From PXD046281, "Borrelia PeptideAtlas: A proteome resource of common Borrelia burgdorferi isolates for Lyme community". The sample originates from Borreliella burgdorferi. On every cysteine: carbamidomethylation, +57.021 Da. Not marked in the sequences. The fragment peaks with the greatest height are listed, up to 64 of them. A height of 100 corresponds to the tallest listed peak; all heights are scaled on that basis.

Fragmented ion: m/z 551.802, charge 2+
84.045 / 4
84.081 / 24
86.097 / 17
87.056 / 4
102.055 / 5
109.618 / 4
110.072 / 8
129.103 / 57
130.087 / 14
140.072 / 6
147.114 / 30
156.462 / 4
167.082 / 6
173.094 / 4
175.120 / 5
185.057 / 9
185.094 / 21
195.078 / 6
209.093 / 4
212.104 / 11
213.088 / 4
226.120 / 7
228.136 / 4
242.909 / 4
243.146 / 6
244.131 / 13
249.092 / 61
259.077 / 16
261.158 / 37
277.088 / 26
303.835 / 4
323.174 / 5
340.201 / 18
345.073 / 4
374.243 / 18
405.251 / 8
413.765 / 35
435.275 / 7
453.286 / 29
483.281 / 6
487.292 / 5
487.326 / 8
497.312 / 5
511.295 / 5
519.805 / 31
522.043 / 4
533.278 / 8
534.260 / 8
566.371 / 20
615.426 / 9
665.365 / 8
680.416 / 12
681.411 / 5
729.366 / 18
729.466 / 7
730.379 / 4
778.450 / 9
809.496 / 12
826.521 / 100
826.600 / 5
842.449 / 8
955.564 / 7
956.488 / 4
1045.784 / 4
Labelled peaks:
147.114 → y1 +K
261.158 → y2 +N
374.243 → y3 +I
487.326 → y4 +I
615.426 → y5 +K
729.466 → y6 +N
826.521 → y7 +P
413.765 → y7^2+
955.564 → y8 +E
277.088 → b2 +M[Oxidation]E
729.366 → b6
842.449 → b7 +I
956.488 → b8 +N
129.103 → y1-18
130.087 → y1-17
243.146 → y2-18
244.131 → y2-17
809.496 → y7-17
405.251 → y7-17^2+
213.088 → b2-64
259.077 → b2-18
665.365 → b6-64
778.450 → b7-64
249.092 → a2
519.805 → prec-64^2+
212.104 → int(PN)
228.136 → int(IN)
340.201 → int(PNK)
453.286 → int(PNKI)
566.371 → int(PNKII)
680.416 → int(PNKIIN)
84.045 → imm(E-18)
84.081 → imm(K-17)
86.097 → imm(L/I)
87.056 → imm(N)
102.055 → imm(E)
681.411 → int(PNKIIN) isotope
730.379 → b6 isotope
First choice: M[Oxidation]EPNKIINK
Certainty: 0.99
Mods: oxidation on M1; Chemical formula: C47H83N13O15S; Monoisotopic mass: 1101.5852 Da; Explained intensity: 82%; Cleavages seen: 8 of 8; Neutral mass: 1101.589 Da; Order not shown by the fragments: none